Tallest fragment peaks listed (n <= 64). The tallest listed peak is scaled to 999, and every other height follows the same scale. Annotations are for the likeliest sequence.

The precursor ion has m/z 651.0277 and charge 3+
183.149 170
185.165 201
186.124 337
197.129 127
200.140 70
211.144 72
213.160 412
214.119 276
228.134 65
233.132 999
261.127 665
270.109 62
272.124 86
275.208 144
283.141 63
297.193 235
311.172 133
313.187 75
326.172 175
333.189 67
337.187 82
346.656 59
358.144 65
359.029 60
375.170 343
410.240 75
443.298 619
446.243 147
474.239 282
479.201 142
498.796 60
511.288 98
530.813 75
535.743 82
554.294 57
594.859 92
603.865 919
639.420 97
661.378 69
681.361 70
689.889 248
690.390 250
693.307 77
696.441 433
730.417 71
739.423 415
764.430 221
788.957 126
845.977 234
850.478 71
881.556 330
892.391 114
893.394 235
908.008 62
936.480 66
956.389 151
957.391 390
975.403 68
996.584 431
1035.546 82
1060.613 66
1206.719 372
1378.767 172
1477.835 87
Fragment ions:
PI-CO internal 183.149
GK internal 186.124
b2-CH4SO 197.129
AK internal 200.140
PI internal 211.144
NV internal 214.119
LN internal 228.134
a2 233.132
b2 261.127
GDP internal 270.109
VGD internal 272.124
y2 275.208
PAK internal 297.193
b3-CH4SO 311.172
NVV internal 313.187
DPI internal 326.172
b3-NH3 358.144
b3 375.170
b4-CH4SO 410.240
y4 443.298
a4 446.243
b4 474.239
y10²⁺ 498.796
PIDGK internal 511.288
y12-H2O²⁺ 594.859
y12²⁺ 603.865
y6 639.420
y13²⁺ 661.378
b7-CH4SO 681.361
y14²⁺ 689.889
y14²⁺ M+1 690.390
y7 696.441
y15-H2O²⁺ 730.417
y15²⁺ 739.423
y16²⁺ 788.957
y17²⁺ 845.977
y9 881.556
y10 996.584
y12 1206.719
y14 1378.767
y15 1477.835
Peptide matches:
1. M(+15.99)LNVVGDPIDGKGPVPAKK 99%
PTMs: oxidation on M1; Molecular formula: C86H147N23O26S; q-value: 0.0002; From protein: ATP synthase subunit beta 2 (atpD2, Q8KAC9); Residues: 89-107

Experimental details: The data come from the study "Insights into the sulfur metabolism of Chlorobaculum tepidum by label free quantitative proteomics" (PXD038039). The sample was obtained from Chlorobaculum tepidum TLS. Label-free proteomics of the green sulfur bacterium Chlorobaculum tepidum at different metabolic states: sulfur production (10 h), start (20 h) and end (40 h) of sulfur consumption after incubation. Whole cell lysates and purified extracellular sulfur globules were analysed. Recorded for this sample: material: extracellular sulfur globules; time: 40 hours post incubation. The proteins were cleaved with trypsin. Fragmentation type: HCD.